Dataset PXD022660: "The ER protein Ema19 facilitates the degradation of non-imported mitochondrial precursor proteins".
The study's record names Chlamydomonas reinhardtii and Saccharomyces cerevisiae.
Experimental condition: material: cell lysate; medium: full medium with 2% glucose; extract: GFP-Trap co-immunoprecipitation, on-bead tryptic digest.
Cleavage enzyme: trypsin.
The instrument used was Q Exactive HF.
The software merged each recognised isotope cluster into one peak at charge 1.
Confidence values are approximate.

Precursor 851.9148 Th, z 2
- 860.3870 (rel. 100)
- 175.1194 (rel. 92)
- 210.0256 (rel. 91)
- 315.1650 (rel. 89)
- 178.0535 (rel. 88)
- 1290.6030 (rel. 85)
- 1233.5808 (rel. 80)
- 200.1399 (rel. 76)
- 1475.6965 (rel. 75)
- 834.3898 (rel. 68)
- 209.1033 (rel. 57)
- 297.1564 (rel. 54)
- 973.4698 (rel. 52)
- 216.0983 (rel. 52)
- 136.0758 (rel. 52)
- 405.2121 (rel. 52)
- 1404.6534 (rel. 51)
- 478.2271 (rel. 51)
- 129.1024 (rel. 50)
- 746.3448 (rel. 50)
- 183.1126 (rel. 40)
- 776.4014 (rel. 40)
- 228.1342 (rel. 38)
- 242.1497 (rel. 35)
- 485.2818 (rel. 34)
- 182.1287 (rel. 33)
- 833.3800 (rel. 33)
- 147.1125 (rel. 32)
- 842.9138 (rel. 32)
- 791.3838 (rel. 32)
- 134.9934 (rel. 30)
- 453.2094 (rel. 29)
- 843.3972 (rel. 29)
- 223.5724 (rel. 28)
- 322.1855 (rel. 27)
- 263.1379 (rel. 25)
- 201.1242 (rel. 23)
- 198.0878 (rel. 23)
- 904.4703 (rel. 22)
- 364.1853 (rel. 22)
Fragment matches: 136.0758 (imm Y) | 175.1194 (y(1)) | 200.1399 (a(2)) | 228.1342 (b(2)) | 297.1564 (internal LNS-H2O) | 315.1650 (internal LNS) | 453.2094 (b(5)-NH3) | 478.2271 (y(8)-H2O²⁺) | 746.3448 (y(6)) | 842.9138 (p-H2O²⁺) | 843.3972 (p-NH3²⁺) | 860.3870 (y(7)) | 973.4698 (y(8)) | 1233.5808 (y(10)) | 1290.6030 (y(11)) | 1404.6534 (y(12)) | 1475.6965 (y(13))
First choice: QVANGPYLNSYYASR, probability 99%
Calculated mass: 1701.8111 Da; Precursor mass error: +2.3 ppm; Explained intensity: 53%; Cleavages seen: 8 of 14; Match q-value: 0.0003; From protein: Chromatin structure-remodeling complex protein RSC3 (RSC3, Q06639); Residues: 63-77; Taxon: Saccharomyces cerevisiae